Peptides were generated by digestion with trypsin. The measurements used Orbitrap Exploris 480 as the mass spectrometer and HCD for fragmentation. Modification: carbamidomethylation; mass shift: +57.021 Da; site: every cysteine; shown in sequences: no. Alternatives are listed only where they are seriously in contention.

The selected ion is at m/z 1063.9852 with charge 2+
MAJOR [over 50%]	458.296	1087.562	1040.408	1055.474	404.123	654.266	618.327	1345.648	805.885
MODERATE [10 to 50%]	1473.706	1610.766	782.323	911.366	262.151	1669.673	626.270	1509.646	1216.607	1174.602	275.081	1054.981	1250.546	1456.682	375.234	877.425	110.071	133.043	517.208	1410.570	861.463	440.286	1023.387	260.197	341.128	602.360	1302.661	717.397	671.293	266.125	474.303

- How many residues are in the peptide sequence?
  Residue count: 17.

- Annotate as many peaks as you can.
  - 110.071: imm H
- 133.043: a1
- 260.197: y2
- 266.125: internal-HQ
- 275.081: b2
- 404.123: b3
- 440.286: y4-H2O
- 458.296: y4
- 517.208: b4
- 618.327: y5
- 626.270: a5
- 654.266: b5
- 717.397: y6
- 782.323: b6
- 805.885: y13++
- 877.425: y7
- 911.366: b7
- 1023.387: b8-NH3
- 1040.408: b8
- 1054.981: parent-H2O++
- 1055.474: parent-NH3++
- 1087.562: y9
- 1216.607: y10
- 1250.546: b10
- 1345.648: y11
- 1410.570: b11
- 1456.682: y12-NH3
- 1473.706: y12
- 1509.646: b12
- 1610.766: y13
- 1669.673: b13

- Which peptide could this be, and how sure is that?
  CNELHQEEPLCVCPTLK (99%)

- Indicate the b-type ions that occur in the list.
  b2, b3, b4, b5, b6, b7, b8, b10, b11, b12 and b13.

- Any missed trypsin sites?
  Missed cleavages: none.

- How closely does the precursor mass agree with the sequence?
  By calculation the m/z is 1063.9870, which means an error of -1.7 ppm.